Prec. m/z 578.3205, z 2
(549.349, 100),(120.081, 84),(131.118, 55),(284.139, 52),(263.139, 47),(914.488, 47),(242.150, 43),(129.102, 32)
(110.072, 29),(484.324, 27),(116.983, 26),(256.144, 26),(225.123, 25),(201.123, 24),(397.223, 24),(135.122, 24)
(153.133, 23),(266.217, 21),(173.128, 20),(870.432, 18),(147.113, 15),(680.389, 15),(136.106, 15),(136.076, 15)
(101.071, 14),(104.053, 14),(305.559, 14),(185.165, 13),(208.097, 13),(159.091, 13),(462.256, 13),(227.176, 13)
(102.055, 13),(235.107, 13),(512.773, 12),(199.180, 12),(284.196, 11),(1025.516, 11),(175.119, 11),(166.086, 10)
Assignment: IQSFMPWIK(+6.02) (confidence 99%)
PTMs: a heavy SILAC label on K9 | Elemental formula: C50[13C]6H84N12O12S | Explained intensity: 57% | Cleavages seen: 5 of 8 | Organism: Mus musculus | Observed mass: 1154.626 Da | Residues whose order the peaks leave open: I1-Q2, S3-F4, P6-W7
Fragment annotation: 101.071 immonium Q, 104.053 immonium M, 120.081 immonium F, 135.122 y1-H2O, 136.106 y1-NH3, 153.133 y1, 159.091 immonium W, 225.123 b2-NH3, 235.107 int. SF, 242.150 b2, 256.144 int. PW-CO, 266.217 y2, 284.139 int. PW, 397.223 int. PWI, 512.773 y8-H2O(2+), 549.349 y4, 680.389 y5, 914.488 y7, 1025.516 y8-NH3

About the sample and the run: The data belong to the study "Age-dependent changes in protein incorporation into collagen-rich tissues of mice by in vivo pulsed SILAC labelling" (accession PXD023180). The material is from Mus musculus. Sample conditions: treatment: pulsed SILAC heavy lysine diet. Proteolysis was carried out with trypsin. Which fragmentation method? HCD.